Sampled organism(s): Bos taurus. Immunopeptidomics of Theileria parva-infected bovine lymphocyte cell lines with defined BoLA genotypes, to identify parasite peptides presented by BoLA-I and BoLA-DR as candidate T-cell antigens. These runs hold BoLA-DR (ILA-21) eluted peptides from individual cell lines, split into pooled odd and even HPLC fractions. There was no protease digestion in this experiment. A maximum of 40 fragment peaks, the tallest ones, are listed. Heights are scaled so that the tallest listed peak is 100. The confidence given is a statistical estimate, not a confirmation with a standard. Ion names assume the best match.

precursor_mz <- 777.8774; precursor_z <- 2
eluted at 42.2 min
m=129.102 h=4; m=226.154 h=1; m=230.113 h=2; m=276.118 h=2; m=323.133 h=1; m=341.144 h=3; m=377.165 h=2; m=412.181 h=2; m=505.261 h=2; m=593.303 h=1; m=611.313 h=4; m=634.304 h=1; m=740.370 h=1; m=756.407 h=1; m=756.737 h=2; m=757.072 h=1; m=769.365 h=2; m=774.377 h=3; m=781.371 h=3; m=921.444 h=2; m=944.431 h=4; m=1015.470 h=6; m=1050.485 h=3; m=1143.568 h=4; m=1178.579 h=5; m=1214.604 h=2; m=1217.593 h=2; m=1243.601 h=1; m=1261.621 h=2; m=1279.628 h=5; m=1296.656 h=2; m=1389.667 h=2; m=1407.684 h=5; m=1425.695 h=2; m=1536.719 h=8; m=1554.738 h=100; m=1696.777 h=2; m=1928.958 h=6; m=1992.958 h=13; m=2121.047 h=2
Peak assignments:
1554.738 → precursor
1015.470 → y(8)
1279.628 → b(11)
1178.579 → b(10)
1407.684 → b(12)
1143.568 → y(9)
944.431 → y(7)
611.313 → b(6)
341.144 → b(3)
1050.485 → b(9)
781.371 → y(6)
774.377 → b(7)
412.181 → b(4)
377.165 → y(3)
276.118 → y(2)
1425.695 → y(12)-H2O
505.261 → y(4)
1261.621 → b(11)-H2O
1389.667 → b(12)-H2O
921.444 → b(8)
769.365 → precursor-NH3 2+
1214.604 → y(10)
634.304 → y(5)
323.133 → b(3)-H2O
593.303 → b(6)-H2O
Suggested sequence: [-17.0265]-QTQAKAYFEKTQE
Probability correct: 99%
Mods: cyclisation to pyroglutamate on the N-terminus; Elemental formula: C69H103N17O24; Precursor mass error: +2.6 ppm; Bonds covered: 10 of 12; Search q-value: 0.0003; Neutral mass: 1553.740 Da; Order taken from the database: Q1-Q3